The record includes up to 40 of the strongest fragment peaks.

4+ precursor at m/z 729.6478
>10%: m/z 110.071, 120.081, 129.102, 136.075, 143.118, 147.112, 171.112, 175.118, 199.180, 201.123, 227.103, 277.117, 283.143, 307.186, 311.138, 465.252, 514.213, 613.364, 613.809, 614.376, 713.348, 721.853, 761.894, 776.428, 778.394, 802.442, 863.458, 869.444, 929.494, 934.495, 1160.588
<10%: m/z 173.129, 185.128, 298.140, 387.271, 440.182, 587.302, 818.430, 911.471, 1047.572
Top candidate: AHQHLLTQPAETDLLSLLASYPEVLR
Certainty: high
Chemical formula: C131H211N35O40; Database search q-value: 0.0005; Measured neutral mass: 2914.562 Da
Annotation: 175.118 y1; 387.271 y3; 613.364 y5; 307.186 y5(2+); 776.428 y6; 863.458 y7; 934.495 y8; 1047.572 y9; 587.302 b5; 929.494 b8; 465.252 b8(2+); 613.809 b11(2+); 721.853 b13(2+); 778.394 b14(2+); 869.444 b16-H2O(2+); 173.129 int LS-CO; 185.128 int LA; 201.123 int LS; 227.103 int PE; 298.140 int PAE; 514.213 int PAETD; 110.071 imm(H); 136.075 imm(Y)

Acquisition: Proteins were subjected to digestion with trypsin. Setup: Q Exactive, HCD.